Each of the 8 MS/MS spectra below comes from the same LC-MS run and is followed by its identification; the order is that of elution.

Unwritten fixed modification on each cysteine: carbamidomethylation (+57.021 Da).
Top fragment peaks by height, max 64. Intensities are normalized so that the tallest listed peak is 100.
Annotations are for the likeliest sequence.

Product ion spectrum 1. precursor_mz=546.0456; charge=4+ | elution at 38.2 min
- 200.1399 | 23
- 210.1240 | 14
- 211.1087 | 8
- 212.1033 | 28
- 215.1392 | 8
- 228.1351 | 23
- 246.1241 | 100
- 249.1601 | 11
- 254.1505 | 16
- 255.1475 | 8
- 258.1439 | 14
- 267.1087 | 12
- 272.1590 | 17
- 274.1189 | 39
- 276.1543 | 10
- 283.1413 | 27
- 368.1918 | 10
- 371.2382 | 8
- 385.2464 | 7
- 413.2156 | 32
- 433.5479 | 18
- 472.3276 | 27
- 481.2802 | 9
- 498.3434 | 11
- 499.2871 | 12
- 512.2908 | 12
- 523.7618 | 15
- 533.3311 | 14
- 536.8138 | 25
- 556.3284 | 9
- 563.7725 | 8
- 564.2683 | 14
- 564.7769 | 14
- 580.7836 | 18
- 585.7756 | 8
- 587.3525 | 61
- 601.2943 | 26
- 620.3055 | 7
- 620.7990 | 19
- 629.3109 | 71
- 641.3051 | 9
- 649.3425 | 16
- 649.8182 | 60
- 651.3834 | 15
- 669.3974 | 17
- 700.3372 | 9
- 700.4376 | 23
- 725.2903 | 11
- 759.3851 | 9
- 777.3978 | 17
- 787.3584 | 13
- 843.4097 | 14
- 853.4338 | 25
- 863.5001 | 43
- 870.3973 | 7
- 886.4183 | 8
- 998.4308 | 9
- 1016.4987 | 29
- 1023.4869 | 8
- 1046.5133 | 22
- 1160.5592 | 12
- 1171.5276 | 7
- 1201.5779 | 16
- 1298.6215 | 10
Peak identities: 276.1543 (y2 +EK), 413.2156 (y3 +H), 649.3425 (y5 +HV), 853.4338 (y7 +GF), 1016.4987 (y8 +Y), 1201.5779 (y10 +GQ), 601.2943 (y10²⁺), 1298.6215 (y11 +P), 649.8182 (y11²⁺), 433.5479 (y11³⁺), 700.3372 (y12²⁺ +T), 228.1351 (b2 +VQ), 499.2871 (b5 +GTI), 669.3974 (b7 +IG), 258.1439 (y2-H2O), 563.7725 (y9-H2O²⁺), 564.2683 (y9-NH3²⁺), 641.3051 (y11-NH3²⁺), 210.1240 (b2-H2O), 211.1087 (b2-NH3), 368.1918 (b4-H2O), 481.2802 (b5-H2O), 651.3834 (b7-H2O), 200.1399 (a2), 254.1505 (int(GTI-H2O)), 272.1590 (int(GTI)), 283.1413 (int(PGQ)), 385.2464 (int(GTII))
Candidate: VQGTIIGLTPGQYGFHVHEK
Conf.: firm
Modified residues: none; Elemental formula: C100H153N27O28
Another precursor seems to contribute: QVYLDALLR, 2+, precursor 545.82. Ions: 472.3276 (y4), 587.3525 (y5), 700.4376 (y6), 863.5001 (y7)

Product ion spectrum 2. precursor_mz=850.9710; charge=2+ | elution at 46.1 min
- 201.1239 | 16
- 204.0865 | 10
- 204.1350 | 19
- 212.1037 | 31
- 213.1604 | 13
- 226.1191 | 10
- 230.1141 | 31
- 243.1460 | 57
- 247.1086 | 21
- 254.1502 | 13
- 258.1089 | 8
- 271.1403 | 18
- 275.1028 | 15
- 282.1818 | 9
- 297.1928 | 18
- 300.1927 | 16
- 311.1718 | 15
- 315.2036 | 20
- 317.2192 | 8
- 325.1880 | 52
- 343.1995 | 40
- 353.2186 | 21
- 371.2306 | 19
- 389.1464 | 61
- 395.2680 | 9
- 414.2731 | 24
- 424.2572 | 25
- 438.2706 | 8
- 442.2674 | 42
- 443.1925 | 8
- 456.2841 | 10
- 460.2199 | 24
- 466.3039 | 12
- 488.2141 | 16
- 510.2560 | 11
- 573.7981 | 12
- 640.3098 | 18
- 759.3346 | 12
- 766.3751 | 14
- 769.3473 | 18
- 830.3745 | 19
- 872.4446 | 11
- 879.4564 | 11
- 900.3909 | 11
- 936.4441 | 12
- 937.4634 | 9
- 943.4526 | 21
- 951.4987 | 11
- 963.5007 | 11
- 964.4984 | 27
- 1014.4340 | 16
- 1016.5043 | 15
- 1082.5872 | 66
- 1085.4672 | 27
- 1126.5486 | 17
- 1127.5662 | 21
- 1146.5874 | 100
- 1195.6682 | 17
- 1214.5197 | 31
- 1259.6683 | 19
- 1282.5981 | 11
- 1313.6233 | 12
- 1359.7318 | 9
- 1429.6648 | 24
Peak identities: 204.1350 (y2 +GK), 317.2192 (y3 +I), 936.4441 (y9), 1146.5874 (y11 +PI), 573.7981 (y11²⁺), 1259.6683 (y12 +L), 230.1141 (b3 +AAS), 343.1995 (b4 +L), 442.2674 (b5 +V), 300.1927 (y3-NH3), 371.2306 (y4-NH3), 872.4446 (y9-CH4SO), 1082.5872 (y11-CH4SO), 1195.6682 (y12-CH4SO), 212.1037 (b3-H2O), 325.1880 (b4-H2O), 424.2572 (b5-H2O), 315.2036 (a4), 414.2731 (a5)
Candidate: AASLVLPIDTNM(ox)AAIGK
Conf.: good
Modified residues: oxidation on M12; Elemental formula: C74H129N19O24S

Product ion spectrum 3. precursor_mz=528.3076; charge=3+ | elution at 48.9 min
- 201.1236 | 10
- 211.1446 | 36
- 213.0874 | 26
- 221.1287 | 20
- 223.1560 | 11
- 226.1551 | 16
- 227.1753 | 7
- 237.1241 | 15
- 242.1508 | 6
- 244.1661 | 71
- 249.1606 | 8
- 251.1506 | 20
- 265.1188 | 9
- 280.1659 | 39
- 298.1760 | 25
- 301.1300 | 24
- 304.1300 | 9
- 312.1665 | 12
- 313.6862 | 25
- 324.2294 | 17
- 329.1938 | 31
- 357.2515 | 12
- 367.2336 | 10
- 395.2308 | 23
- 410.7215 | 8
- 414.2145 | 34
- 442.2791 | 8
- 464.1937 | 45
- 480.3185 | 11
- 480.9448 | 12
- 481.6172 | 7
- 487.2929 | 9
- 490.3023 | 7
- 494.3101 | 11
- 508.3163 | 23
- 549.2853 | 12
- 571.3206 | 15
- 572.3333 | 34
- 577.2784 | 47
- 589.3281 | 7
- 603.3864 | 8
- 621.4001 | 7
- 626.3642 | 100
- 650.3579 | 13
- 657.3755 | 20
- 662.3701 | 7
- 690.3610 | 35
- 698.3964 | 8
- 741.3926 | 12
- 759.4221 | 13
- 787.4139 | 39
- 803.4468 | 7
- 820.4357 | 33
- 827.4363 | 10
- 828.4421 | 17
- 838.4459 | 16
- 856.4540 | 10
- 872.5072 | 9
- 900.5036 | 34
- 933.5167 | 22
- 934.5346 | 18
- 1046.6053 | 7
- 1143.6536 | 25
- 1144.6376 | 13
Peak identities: 244.1661 (y2 +PK), 357.2515 (y3 +I), 494.3101 (y4 +H), 657.3755 (y5 +Y), 329.1938 (y5²⁺), 820.4357 (y6 +Y), 410.7215 (y6²⁺), 933.5167 (y7 +L), 1046.6053 (y8 +I), 1143.6536 (y9 +P), 572.3333 (y9²⁺), 480.9448 (y12³⁺ +PSL), 226.1551 (y2-H2O), 280.1659 (int(PSL-H2O)), 298.1760 (int(PSL)), 324.2294 (int(LPI)), 395.2308 (int(PSLP)), 414.2145 (int(YHI)), 464.1937 (int(YYH)), 487.2929 (int(PILY)), 508.3163 (int(PSLPI)), 577.2784 (int(LYYH)), 621.4001 (int(PSLPIL)), 650.3579 (int(PILYY)), 787.4139 (int(PILYYH))
Candidate: AAPSLPILYYHIPK
Conf.: firm
Modified residues: none; Elemental formula: C78H119N17O18

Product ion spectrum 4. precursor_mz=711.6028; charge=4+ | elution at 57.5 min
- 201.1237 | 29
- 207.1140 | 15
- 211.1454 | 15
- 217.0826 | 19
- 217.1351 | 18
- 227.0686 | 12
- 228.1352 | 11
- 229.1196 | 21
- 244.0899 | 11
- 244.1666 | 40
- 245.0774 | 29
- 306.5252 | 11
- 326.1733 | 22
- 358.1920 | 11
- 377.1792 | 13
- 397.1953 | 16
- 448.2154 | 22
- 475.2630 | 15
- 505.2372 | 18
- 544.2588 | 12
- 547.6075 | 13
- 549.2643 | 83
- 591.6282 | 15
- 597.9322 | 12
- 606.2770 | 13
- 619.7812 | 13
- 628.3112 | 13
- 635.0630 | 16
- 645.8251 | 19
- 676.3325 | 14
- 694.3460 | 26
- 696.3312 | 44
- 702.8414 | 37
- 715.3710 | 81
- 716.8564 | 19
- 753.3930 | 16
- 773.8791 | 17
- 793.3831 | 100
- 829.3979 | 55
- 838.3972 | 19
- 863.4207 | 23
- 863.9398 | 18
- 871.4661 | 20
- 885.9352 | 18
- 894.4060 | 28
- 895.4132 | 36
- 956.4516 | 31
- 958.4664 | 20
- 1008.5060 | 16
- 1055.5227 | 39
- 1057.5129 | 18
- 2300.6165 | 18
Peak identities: 377.1792 (y3 +SDR), 448.2154 (y4 +A), 549.2643 (y5 +T), 696.3312 (y6 +F), 793.3831 (y7 +P), 397.1953 (y7²⁺), 956.4516 (y8 +Y), 1055.5227 (y9 +V), 245.0774 (b2 +ED), 838.3972 (b13²⁺), 227.0686 (b2-H2O), 885.9352 (b14-H2O²⁺), 217.0826 (a2)
Candidate: EDIGINLHHWHWHLVYPFTASDR
Conf.: good
Modified residues: none; Elemental formula: C133H183N37O34

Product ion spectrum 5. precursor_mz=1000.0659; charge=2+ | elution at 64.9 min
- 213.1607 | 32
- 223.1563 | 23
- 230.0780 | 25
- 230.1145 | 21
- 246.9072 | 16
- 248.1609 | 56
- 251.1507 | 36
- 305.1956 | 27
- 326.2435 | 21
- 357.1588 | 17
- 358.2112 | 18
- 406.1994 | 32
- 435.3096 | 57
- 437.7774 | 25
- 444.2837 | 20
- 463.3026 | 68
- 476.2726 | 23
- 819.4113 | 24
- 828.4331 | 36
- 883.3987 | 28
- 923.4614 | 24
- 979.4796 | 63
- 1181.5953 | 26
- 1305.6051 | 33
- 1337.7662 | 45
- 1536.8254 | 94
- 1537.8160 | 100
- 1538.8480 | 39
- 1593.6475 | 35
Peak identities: 248.1609 (y2 +TK), 476.2726 (y4 +LD), 979.4796 (y8), 1536.8254 (y13), 213.1607 (b2 +LV), 326.2435 (b3 +I), 463.3026 (b4 +H), 1337.7662 (b12), 828.4331 (y14-H2O²⁺), 435.3096 (a4), 223.1563 (int(IH-CO)), 251.1507 (int(IH)), 358.2112 (int(PLF)), 1537.8160 (y13 M+1)
Candidate: LVIHPLFTVGPYWLDTK
Conf.: good
Modified residues: none; Elemental formula: C99H147N21O23

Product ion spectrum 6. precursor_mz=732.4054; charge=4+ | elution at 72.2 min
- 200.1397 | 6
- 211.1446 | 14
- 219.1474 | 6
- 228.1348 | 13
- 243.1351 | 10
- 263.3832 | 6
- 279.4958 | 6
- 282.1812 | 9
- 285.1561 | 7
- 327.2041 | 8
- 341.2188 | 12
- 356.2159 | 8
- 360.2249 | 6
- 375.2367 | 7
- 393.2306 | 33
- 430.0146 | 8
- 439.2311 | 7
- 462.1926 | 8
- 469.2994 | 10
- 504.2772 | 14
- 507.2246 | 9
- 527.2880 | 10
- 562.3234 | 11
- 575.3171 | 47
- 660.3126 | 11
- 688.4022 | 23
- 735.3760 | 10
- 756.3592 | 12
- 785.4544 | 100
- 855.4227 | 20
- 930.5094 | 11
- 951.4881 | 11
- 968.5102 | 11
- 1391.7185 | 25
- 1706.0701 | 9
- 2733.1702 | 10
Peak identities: 375.2367 (y3 +VTR), 504.2772 (y4 +E), 575.3171 (y5 +A), 688.4022 (y6 +L), 785.4544 (y7 +P), 393.2306 (y7²⁺), 1391.7185 (y13), 930.5094 (y17²⁺), 285.1561 (b3 +VGQ), 527.2880 (b5 +EI), 855.4227 (b8 +AEQ), 968.5102 (b9 +L), 951.4881 (b9-NH3), 200.1397 (int(NL-CO)), 211.1446 (int(PL)), 228.1348 (int(NL)), 243.1351 (int(EI)), 282.1812 (int(PLA)), 327.2041 (int(LVN)), 341.2188 (int(QLV))
Candidate: VGQEIAEQLVNLIKPGTYSTPLAEVTR
Conf.: good
Modified residues: none; Elemental formula: C130H216N34O42

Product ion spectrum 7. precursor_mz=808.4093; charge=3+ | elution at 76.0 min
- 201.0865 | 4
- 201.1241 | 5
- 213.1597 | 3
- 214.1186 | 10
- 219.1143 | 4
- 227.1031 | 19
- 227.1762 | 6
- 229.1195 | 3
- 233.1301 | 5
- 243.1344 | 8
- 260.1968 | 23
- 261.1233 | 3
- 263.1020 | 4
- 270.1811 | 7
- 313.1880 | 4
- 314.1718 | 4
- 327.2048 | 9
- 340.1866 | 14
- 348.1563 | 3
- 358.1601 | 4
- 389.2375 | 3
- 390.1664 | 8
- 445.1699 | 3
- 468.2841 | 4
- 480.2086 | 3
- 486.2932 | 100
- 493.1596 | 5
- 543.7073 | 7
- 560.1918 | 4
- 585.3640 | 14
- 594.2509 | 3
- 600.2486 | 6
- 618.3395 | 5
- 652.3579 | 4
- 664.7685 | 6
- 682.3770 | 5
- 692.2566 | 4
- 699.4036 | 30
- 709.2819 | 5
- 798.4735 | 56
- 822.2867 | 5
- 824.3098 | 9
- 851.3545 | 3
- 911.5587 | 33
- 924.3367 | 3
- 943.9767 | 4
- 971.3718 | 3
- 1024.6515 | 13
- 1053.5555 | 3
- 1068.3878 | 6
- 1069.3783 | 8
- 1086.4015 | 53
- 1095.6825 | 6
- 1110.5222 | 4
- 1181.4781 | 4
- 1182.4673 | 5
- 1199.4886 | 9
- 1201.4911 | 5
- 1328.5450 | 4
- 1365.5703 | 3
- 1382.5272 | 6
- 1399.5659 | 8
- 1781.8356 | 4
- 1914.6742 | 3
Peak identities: 260.1968 (y2 +LK), 389.2375 (y3 +E), 486.2932 (y4 +P), 585.3640 (y5 +V), 699.4036 (y6 +N), 798.4735 (y7 +V), 911.5587 (y8 +I), 1024.6515 (y9 +L), 1095.6825 (y10 +A), 480.2086 (b4), 594.2509 (b5 +N), 709.2819 (b6 +D), 824.3098 (b7 +D), 971.3718 (b8 +F), 1086.4015 (b9 +D), 1199.4886 (b10 +I), 1328.5450 (b11 +E), 1399.5659 (b12 +A), 468.2841 (y4-H2O), 682.3770 (y6-NH3), 348.1563 (b3-H2O), 692.2566 (b6-NH3), 1068.3878 (b9-H2O), 1069.3783 (b9-NH3), 1181.4781 (b10-H2O), 1182.4673 (b10-NH3), 1382.5272 (b12-NH3), 201.0865 (int(EA)), 201.1241 (int(DI-CO)), 213.1597 (int(IV)), 214.1186 (int(VN)), 227.1031 (int(PE)), 227.1762 (int(LI)), 229.1195 (int(DI)), 243.1344 (int(IE)), 263.1020 (int(DF)), 313.1880 (int(VNV)), 314.1718 (int(IEA)), 327.2048 (int(IVN)), 340.1866 (int(PEL)), 358.1601 (int(DIE)), 445.1699 (int(TNND)), 493.1596 (int(DDFD))
Candidate: YTTNNDDFDIEALIVNVPELK
Conf.: firm
Modified residues: none; Elemental formula: C108H167N25O38

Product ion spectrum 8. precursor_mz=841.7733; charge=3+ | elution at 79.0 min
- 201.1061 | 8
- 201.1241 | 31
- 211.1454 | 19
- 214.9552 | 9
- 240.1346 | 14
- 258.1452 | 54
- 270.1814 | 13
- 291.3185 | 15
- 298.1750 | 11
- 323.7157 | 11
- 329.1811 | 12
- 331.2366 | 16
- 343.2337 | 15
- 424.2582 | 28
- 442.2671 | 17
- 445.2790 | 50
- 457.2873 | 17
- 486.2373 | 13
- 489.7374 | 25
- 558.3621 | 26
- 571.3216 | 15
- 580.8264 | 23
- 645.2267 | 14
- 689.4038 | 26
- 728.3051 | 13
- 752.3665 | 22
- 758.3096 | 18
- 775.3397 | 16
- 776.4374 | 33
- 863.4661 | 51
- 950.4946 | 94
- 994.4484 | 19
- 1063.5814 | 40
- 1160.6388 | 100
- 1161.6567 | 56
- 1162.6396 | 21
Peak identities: 331.2366 (y3 +ALK), 445.2790 (y4 +N), 558.3621 (y5 +I), 689.4038 (y6 +M), 776.4374 (y7 +S), 863.4661 (y8 +S), 950.4946 (y9 +S), 1063.5814 (y10 +L), 1160.6388 (y11 +P), 580.8264 (y11²⁺), 201.1241 (b2 +SL), 258.1452 (b3 +G), 442.2671 (b5 +IA), 240.1346 (b3-H2O), 424.2582 (b5-H2O), 571.3216 (b6-H2O), 211.1454 (int(PL)), 298.1750 (int(PLS))
Candidate: SLGIAFLGNFNNDPLSSSMINALK
Conf.: firm
Modified residues: none; Elemental formula: C112H179N29O35S

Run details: Sample organism: Galleria mellonella. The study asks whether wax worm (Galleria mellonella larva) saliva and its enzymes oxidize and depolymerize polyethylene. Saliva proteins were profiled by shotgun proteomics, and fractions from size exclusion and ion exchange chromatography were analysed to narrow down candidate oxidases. The peptides come from proteins digested with trypsin. Tandem mass spectra were obtained on Q Exactive HF.